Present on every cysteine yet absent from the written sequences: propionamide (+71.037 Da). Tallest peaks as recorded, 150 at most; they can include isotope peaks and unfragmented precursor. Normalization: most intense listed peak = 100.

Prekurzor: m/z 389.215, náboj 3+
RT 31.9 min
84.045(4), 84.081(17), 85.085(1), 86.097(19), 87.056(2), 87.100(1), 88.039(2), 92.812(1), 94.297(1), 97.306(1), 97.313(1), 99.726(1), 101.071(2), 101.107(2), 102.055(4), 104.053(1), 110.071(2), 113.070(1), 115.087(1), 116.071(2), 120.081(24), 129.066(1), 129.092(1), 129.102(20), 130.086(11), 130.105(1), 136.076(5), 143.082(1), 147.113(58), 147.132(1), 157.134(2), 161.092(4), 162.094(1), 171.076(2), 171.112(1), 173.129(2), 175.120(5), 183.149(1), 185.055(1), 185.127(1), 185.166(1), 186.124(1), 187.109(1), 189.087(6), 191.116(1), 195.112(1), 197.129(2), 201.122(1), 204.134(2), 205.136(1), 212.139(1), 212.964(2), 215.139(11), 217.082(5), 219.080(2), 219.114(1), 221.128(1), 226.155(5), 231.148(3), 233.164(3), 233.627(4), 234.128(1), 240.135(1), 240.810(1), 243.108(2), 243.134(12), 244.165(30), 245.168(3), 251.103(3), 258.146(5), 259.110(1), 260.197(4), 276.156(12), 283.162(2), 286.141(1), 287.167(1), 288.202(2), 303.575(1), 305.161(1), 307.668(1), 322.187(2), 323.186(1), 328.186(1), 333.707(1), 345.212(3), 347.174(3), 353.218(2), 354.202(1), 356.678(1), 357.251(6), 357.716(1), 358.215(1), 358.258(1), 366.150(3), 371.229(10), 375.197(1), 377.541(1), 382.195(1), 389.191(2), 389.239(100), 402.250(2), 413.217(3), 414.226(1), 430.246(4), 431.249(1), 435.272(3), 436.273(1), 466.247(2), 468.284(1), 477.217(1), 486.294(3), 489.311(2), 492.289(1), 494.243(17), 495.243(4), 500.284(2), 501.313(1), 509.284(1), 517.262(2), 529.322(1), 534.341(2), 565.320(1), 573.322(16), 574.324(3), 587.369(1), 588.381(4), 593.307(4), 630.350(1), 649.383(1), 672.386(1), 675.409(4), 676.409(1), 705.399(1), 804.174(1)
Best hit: KM(ox)AFVSELPK
Posterior probability: 99%
Calculated mass: 1164.6213 Da | Matched intensity: 54% | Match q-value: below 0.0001 | Source protein: medium-chain acyl-CoA ligase (ACSM5, E1BHV3) | Taxon: Bos taurus | Observed mass: 1164.623 Da | Residues the ladder does not order: K1-A3
Explained peaks: 84.05: imm. E-18, 84.08: imm. K-17, 85.09: imm. K-17 iso1, 86.10: imm. L/I, 87.10: imm. L/I iso1, 101.11: a1, 102.06: imm. E, 104.05: imm. M, 120.08: imm. F, 129.10: y1-18, 130.09: y1-17, 130.11: y1-18 iso1, 147.11: y1, 187.11: int(VS), 189.09: int(SE-28), 191.12: int(AF-28), 212.14: b2-64, 215.14: int(EL-28), 217.08: int(SE), 219.08: int(M(ox)A), 219.11: int(AF), 226.16: y2-18, 243.13: int(EL), 244.17: y2, 245.17: y2 iso1, 259.11: b2-17, 287.17: y5^2, 328.19: y6-17^2, 347.17: b3, 357.25: y3, 366.15: int(M(ox)AF), 430.25: b4-64, 431.25: b4-64 iso1, 466.25: a4, 468.28: y4-18, 477.22: b4-17, 486.29: y4, 494.24: b4, 495.24: b4 iso1, 565.32: a5, 573.32: y5, 574.32: y5 iso1, 593.31: b5, 672.39: y6

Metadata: Material from Bos taurus was analysed. Recorded for this sample: strain: German Holstein; material: kidney cortex and medulla; medium: total mixed ration, 15% crude protein. Digest: trypsin. Acquisition instrument: Q Exactive HF.